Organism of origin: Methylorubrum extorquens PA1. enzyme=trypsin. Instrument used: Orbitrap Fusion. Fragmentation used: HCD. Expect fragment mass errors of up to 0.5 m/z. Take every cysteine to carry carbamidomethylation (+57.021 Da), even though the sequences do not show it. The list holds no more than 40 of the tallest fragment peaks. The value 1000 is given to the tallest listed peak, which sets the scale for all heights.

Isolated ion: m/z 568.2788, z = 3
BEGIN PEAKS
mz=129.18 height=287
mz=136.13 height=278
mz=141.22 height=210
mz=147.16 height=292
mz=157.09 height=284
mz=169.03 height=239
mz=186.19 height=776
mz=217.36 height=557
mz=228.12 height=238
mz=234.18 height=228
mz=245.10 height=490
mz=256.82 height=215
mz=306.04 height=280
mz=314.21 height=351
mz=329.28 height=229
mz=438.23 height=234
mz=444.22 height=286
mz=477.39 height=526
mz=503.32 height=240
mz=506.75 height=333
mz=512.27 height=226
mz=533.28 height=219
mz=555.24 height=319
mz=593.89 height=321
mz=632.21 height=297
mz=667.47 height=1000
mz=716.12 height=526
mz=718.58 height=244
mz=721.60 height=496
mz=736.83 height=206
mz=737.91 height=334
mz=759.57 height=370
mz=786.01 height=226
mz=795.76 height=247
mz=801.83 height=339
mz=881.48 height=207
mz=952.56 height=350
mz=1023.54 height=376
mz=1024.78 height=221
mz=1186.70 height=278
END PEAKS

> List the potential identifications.
- ANSPFYAAYYHTVAK (prob. 99%)

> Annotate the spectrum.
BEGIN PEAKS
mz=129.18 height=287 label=y1-H2O
mz=136.13 height=278 label=imm. Y
mz=141.22 height=210 label=n/a
mz=147.16 height=292 label=y1
mz=157.09 height=284 label=n/a
mz=169.03 height=239 label=b2-NH3
mz=186.19 height=776 label=b2
mz=217.36 height=557 label=n/a
mz=228.12 height=238 label=n/a
mz=234.18 height=228 label=n/a
mz=245.10 height=490 label=a3
mz=256.82 height=215 label=n/a
mz=306.04 height=280 label=n/a
mz=314.21 height=351 label=n/a
mz=329.28 height=229 label=n/a
mz=438.23 height=234 label=n/a
mz=444.22 height=286 label=n/a
mz=477.39 height=526 label=n/a
mz=503.32 height=240 label=y9-H2O 2+
mz=506.75 height=333 label=y13 3+
mz=512.27 height=226 label=y9 2+
mz=533.28 height=219 label=n/a
mz=555.24 height=319 label=y5
mz=593.89 height=321 label=y10 2+
mz=632.21 height=297 label=n/a
mz=667.47 height=1000 label=y11 2+
mz=716.12 height=526 label=y12 2+
mz=718.58 height=244 label=y6
mz=721.60 height=496 label=n/a
mz=736.83 height=206 label=n/a
mz=737.91 height=334 label=n/a
mz=759.57 height=370 label=y13 2+
mz=786.01 height=226 label=n/a
mz=795.76 height=247 label=n/a
mz=801.83 height=339 label=n/a
mz=881.48 height=207 label=y7
mz=952.56 height=350 label=y8
mz=1023.54 height=376 label=y9
mz=1024.78 height=221 label=n/a
mz=1186.70 height=278 label=y10
END PEAKS

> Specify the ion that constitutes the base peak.
It is y11 2+ at m/z 667.47: the last 11 residues (FYAAYYHTVAK), charge 2+.

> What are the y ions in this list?
y1, y5, y6, y7, y8, y9, y10, y11, y12 and y13.

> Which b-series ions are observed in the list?
b2.

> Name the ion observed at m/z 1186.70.
The ion observed at m/z 1186.70 is y10. It represents the last 10 residues (YAAYYHTVAK), charge 1+.